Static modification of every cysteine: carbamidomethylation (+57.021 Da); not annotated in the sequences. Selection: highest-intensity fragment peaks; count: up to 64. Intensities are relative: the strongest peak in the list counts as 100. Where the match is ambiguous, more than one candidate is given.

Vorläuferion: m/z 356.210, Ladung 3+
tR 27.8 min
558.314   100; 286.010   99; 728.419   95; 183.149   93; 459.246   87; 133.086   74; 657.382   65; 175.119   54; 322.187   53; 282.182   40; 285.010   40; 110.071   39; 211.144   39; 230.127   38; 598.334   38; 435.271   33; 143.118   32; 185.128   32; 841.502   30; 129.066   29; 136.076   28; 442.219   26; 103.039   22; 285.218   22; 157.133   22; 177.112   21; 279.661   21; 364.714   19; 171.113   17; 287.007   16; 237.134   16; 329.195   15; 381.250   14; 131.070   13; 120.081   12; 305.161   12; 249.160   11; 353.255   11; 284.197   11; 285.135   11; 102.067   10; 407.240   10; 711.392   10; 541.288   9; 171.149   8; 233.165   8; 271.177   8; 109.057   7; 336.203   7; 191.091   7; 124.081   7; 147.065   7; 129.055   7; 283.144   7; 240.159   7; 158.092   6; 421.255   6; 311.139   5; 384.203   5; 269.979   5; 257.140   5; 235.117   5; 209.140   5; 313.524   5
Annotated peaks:
* 175.119 = y1
* 322.187 = y2
* 459.246 = y3
* 230.127 = y3++
* 558.314 = y4
* 279.661 = y4++
* 657.382 = y5
* 329.195 = y5++
* 728.419 = y6
* 364.714 = y6++
* 841.502 = y7
* 421.255 = y7++
* 313.524 = y8+++
* 129.066 = b2
* 158.092 = y1-NH3
* 305.161 = y2-NH3
* 442.219 = y3-NH3
* 541.288 = y4-NH3
* 711.392 = y6-NH3
* 143.118 = internal AV-CO
* 157.133 = internal LA-CO
* 171.113 = internal AV
* 183.149 = internal PL-CO
* 185.128 = internal LA
* 209.140 = internal VH-CO
* 211.144 = internal PL
* 237.134 = internal VH
* 257.140 = internal HF-CO
* 282.182 = internal APL
* 284.197 = internal LAV
* 285.135 = internal HF
* 336.203 = internal VVH
* 381.250 = internal PLAV
* 384.203 = internal VHF
* 407.240 = internal AVVH
* 110.071 = imm(H)
* 120.081 = imm(F)
Top hit: GAPLAVVHFR
Conf.: very high, 99%
Close rivals: none in contention
Theoretical neutral mass: 1065.6083 Da | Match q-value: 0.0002 | Neutral mass: 1065.608 Da

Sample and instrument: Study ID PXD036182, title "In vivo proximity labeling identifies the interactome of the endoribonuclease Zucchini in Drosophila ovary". This sample is of Drosophila melanogaster origin. Sample conditions: material: ovary; extract: streptavidin-enriched biotinylated peptides. Cleaved with trypsin. How were the spectra acquired? On Orbitrap Eclipse, using HCD.